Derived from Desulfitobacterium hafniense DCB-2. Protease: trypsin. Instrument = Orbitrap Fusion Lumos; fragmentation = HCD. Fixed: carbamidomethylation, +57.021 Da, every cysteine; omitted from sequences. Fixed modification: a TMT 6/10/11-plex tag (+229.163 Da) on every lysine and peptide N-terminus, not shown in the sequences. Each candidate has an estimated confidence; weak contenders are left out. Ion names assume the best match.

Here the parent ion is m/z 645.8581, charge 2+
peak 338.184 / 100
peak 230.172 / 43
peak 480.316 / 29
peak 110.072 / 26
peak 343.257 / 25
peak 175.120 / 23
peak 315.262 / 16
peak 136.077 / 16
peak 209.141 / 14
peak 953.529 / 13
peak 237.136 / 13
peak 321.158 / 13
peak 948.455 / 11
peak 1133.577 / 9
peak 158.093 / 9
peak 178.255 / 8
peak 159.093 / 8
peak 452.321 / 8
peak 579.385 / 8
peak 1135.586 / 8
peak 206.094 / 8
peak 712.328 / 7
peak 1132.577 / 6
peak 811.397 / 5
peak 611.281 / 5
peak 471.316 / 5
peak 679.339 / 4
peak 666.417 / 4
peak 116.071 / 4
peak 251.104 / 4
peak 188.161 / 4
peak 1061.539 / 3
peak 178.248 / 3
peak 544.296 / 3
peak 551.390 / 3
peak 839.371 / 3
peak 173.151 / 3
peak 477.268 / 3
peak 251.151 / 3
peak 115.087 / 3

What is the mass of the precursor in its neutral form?
Computed: 1289.702 Da. Method: (m/z − 1.00728) × 2.

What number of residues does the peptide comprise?
Number of residues: 9.

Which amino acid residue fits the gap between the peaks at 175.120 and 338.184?
Here the gap is 163.064, a match for tyrosine (Y) with its residue mass of 163.063.

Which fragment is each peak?
y1 = 175.120 | y2 = 338.184 | y6 = 712.328 | y7 = 811.397 | y8 = 948.455 | b1 = 343.257 | b2 = 480.316 | b3 = 579.385 | b4 = 666.417 | b7 = 953.529 | b7++ = 477.268 | y1-NH3 = 158.093 | y2-NH3 = 321.158 | a1 = 315.262 | a2 = 452.321 | a3 = 551.390 | HV-CO internal = 209.141 | HV internal = 237.136 | H immonium = 110.072 | Y immonium = 136.077 | intact tag = 230.172

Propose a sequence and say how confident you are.
LHVSTADYR (99%)

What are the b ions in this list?
b1, b2, b3, b4 and b7.